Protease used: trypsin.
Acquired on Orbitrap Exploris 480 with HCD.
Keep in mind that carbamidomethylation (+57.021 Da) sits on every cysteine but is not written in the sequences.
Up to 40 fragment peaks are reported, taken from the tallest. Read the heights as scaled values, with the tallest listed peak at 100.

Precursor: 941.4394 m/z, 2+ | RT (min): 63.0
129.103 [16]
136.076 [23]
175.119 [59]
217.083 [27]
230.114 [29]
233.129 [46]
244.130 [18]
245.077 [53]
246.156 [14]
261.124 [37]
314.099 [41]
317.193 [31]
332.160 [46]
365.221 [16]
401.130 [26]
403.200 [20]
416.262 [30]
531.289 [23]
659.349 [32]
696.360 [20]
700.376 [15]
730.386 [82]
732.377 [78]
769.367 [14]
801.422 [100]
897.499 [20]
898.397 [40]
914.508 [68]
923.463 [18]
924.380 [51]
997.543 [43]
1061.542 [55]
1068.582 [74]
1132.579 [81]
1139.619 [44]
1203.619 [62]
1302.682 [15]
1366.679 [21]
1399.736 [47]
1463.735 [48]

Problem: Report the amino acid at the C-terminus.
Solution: Arginine [R].

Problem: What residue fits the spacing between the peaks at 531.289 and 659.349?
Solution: The observed gap, 128.060, agrees with the residue mass of glutamine (Q), 128.059.

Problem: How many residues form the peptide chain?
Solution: Residue count: 18.

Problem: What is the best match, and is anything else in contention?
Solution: DESSPYAAM[Oxidation]LAAQDVAAR - firm, 99%

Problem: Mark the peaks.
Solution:
| m/z | ion |
|---|---|
| 136.08 | Imm-Y |
| 175.12 | y1 |
| 217.08 | a2 |
| 233.13 | int PY-CO |
| 245.08 | b2 |
| 246.16 | y2 |
| 261.12 | int PY |
| 314.10 | b3-H2O |
| 317.19 | y3 |
| 332.16 | int PYA |
| 401.13 | b4-H2O |
| 403.20 | int PYAA |
| 416.26 | y4 |
| 531.29 | y5 |
| 659.35 | y6 |
| 700.38 | y14-CH4SO^2 |
| 730.39 | y7 |
| 732.38 | y14^2 |
| 801.42 | y8 |
| 914.51 | y9 |
| 997.54 | y10-CH4SO |
| 1061.54 | y10 |
| 1068.58 | y11-CH4SO |
| 1132.58 | y11 |
| 1139.62 | y12-CH4SO |
| 1203.62 | y12 |
| 1302.68 | y13-CH4SO |
| 1366.68 | y13 |
| 1399.74 | y14-CH4SO |
| 1463.74 | y14 |

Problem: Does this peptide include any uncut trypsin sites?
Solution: None.

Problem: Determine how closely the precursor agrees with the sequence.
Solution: Taking 941.4360 as the calculated m/z, the error equals +3.6 ppm.